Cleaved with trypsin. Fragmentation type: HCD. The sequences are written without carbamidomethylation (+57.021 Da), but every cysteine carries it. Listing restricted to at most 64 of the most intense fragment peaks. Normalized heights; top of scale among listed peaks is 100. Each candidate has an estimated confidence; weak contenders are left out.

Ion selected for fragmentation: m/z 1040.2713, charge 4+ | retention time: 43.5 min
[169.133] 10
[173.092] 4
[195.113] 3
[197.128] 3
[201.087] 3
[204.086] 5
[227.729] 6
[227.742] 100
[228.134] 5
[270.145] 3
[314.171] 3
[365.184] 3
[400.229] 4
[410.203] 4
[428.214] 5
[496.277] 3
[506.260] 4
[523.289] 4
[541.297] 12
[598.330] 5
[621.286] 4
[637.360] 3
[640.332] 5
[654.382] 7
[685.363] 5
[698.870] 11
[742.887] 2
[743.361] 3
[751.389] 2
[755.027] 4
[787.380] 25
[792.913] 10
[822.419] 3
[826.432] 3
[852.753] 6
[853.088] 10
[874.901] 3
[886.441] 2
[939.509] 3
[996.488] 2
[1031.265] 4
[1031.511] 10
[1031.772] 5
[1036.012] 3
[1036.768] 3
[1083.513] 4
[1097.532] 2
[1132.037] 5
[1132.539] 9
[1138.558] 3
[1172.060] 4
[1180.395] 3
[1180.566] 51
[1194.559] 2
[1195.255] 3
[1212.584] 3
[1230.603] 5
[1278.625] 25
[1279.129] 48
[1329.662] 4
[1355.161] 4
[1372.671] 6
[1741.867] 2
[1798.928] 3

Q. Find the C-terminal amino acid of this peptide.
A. Arginine, i.e. R.

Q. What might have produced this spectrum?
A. EALNIIGDISTSTVSTPVPPPVDDTWLQNTSSHSPTPQR
Confidence: 99%

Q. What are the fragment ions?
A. 169.13 is internal PV-CO, 173.09 is a2, 195.11 is internal PP, 197.13 is internal PV, 201.09 is b2, 228.13 is internal LN, 314.17 is b3, 400.23 is y3, 410.20 is b4-H2O, 428.21 is b4, 506.26 is internal PPPVD, 523.29 is b5-H2O, 541.30 is b5, 598.33 is y5, 621.29 is internal PPPVDD, 637.36 is b6-NH3, 654.38 is b6, 685.36 is y6, 755.03 is y20(3+), 787.38 is y21(3+), 822.42 is y7, 826.43 is b8, 852.75 is y23(3+), 853.09 is y23(3+) isotope, 886.44 is y24(3+), 939.51 is b9, 996.49 is y9, 1036.01 is precursor-NH3(4+), 1083.51 is y19(2+), 1097.53 is y10, 1132.04 is y20(2+), 1132.54 is y20(2+) isotope, 1172.06 is y21-NH3(2+), 1180.57 is y21(2+), 1194.56 is y11-NH3, 1278.63 is y23(2+), 1279.13 is y23(2+) isotope, 1372.67 is y25(2+), 1798.93 is b18

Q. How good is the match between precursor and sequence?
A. Theory gives m/z 1040.2711; the error is then +0.2 ppm.

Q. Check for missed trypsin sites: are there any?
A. It has none.

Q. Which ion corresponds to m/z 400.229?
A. For m/z 400.229, the assignment is y3: the last 3 residues (PQR), charge 1+.

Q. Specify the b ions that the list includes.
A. b2, b3, b4, b5, b6, b8, b9 and b18.